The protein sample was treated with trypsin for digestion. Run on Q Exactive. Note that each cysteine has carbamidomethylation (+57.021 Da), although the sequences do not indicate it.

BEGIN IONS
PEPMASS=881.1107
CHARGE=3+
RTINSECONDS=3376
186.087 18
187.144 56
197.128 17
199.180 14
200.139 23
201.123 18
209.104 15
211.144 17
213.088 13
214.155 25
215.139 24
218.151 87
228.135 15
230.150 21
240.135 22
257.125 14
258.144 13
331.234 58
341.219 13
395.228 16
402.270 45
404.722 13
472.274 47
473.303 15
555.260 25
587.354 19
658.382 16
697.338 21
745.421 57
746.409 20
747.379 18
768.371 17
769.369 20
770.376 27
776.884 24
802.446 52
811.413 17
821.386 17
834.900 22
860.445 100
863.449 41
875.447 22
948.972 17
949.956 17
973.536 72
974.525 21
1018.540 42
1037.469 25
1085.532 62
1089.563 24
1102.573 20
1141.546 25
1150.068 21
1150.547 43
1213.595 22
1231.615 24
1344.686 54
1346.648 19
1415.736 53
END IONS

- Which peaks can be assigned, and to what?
  y2 (218.151); y3 (331.234); y4 (402.270); y5 (473.303); y6 (587.354); y7 (658.382); y8 (745.421); y9 (860.445); y10 (973.536); y11 (1102.573); y13 (1344.686); y14 (1415.736); y15++ (776.884); y20++ (1085.532); y21++ (1150.068); b2 (215.139); b4 (472.274); b9 (1089.563); b13++ (770.376); b14++ (834.900); b16++ (948.972); y2-H2O (200.139); y2-NH3 (201.123); y12-NH3 (1213.595); y15-NH3++ (768.371); y21-NH3++ (1141.546); b2-H2O (197.128); b12-H2O++ (697.338); a2 (187.144); precursor-NH3+++ (875.447); AN internal (186.087); HA internal (209.104); TK internal (230.150); KE-H2O internal (240.135); ANA internal (257.125); KE internal (258.144)

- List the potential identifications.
  LTKENFDLQHANQELDSANAALAK (almost certain, 99%)

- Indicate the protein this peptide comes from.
  Paramyosin (DPMN_112278, A0A9D4QQI0), residues 202 to 225.